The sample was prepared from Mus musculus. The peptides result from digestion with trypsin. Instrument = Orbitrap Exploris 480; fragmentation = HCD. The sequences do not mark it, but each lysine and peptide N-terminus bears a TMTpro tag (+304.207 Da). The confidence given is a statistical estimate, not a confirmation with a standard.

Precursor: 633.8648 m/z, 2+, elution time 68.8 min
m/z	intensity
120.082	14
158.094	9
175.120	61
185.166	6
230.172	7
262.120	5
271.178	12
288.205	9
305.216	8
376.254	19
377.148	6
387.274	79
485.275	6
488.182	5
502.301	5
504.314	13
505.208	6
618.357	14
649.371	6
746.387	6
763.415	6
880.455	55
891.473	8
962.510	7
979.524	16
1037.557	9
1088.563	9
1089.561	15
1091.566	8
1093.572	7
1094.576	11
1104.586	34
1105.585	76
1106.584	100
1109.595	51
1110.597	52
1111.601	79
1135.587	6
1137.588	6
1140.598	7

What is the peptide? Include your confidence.
AQNFDVIR (confidence 0.99)

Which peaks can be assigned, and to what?
m/z 120.08: imm F
m/z 158.09: y(1)-17
m/z 175.12: y(1)
m/z 271.18: y(2)-17
m/z 288.21: y(2)
m/z 305.22: whole tag
m/z 376.25: b(1)
m/z 377.15: int. NFD
m/z 387.27: y(3)
m/z 485.28: y(4)-17
m/z 502.30: y(4)
m/z 504.31: b(2)
m/z 505.21: int. QNFD
m/z 618.36: b(3)
m/z 649.37: y(5)
m/z 746.39: y(6)-17
m/z 763.42: y(6)
m/z 880.46: b(5)
m/z 891.47: y(7)
m/z 979.52: b(6)

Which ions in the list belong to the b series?
b1, b2, b3, b5 and b6.

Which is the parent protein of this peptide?
Dystrobrevin beta (Dtnb, O70585), residues 24 to 31; number of other genes with the same peptide: 1.

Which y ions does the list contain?
y1, y2, y3, y4, y5, y6 and y7.